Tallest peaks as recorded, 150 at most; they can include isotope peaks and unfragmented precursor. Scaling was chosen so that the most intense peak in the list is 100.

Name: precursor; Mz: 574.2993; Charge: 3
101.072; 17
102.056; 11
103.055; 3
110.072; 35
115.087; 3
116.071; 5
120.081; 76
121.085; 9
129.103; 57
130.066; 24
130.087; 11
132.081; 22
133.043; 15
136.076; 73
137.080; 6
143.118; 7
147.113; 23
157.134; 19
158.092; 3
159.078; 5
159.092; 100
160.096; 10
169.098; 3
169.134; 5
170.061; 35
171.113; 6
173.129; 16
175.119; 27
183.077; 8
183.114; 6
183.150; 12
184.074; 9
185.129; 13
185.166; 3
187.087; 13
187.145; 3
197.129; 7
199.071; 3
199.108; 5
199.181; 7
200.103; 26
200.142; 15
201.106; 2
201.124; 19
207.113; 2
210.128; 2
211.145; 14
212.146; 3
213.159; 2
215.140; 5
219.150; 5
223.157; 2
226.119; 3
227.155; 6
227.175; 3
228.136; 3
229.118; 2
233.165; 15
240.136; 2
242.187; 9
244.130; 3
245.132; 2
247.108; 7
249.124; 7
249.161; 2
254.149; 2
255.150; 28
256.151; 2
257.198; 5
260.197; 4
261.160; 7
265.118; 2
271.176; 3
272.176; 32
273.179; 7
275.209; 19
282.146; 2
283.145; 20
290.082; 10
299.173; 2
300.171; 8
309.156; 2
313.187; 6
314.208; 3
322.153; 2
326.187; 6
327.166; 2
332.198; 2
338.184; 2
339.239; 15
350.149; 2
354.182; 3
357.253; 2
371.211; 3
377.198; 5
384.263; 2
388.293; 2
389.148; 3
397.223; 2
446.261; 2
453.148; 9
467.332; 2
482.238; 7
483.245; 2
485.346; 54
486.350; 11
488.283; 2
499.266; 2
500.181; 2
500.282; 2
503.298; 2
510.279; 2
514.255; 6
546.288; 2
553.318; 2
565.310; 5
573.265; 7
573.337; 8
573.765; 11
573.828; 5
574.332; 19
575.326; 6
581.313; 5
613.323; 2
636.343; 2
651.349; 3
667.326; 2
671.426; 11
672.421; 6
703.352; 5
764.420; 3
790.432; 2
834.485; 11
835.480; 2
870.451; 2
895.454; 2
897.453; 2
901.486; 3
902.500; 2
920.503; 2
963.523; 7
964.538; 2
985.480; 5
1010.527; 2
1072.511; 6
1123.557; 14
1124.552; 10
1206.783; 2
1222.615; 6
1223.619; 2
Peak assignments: y1 (147.113); y2 (275.209); y3 (388.293); y4 (485.346); y5 (671.426); y6 (834.485); y7 (963.523); y8 (1123.557); y9 (1222.615); b2 (300.171); b3 (371.211); b4 (499.266); y1-H2O (129.103); y1-NH3 (130.087); y2-H2O (257.198); y4-H2O (467.332); y10-NH3 2+ (667.326); b4-NH3 (482.238); b5-NH3 (581.313); a2 (272.176); int AQV (299.173); int LAQ (313.187); int PLK (339.239); int VC(+57.02)E (389.148); int WPL (397.223); int C(+57.02)EY (453.148); Q immonium (101.072); E immonium (102.056); C(cam) immonium (133.043); Y immonium (136.076); W immonium (159.092); Y immonium M+1 (137.080); W immonium M+1 (160.096); a2 M+1 (273.179); b4-NH3 M+1 (483.245); y4 M+1 (486.350); y8 M+1 (1124.552); y9 M+1 (1223.619)
Best candidate: WLAQVC(+57.02)EYWPLKK
Confidence in the match: very strong, 99%
Mods: carbamidomethylation on C6; Molecular formula: C83H121N19O19S; Monoisotopic mass: 1719.8807 Da; Mass error: -2.7 ppm; Matched intensity: 42%; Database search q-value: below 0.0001; Source protein: Siroheme synthase (NCU00602, Q7SI49); Neutral mass: 1719.876 Da; Order taken from the database: W1-L2

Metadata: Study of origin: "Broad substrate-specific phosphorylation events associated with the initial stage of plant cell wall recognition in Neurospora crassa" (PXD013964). The sample was sourced from Neurospora crassa. Recorded for this sample: strain: FGSC 2489; genotype: wild type; medium: Vogel's salts, pre-grown on 2% sucrose; treatment: cellobiose; dose: 0.5%; time: 2 minute. Digestion was done with trypsin. Which instrument? Q Exactive.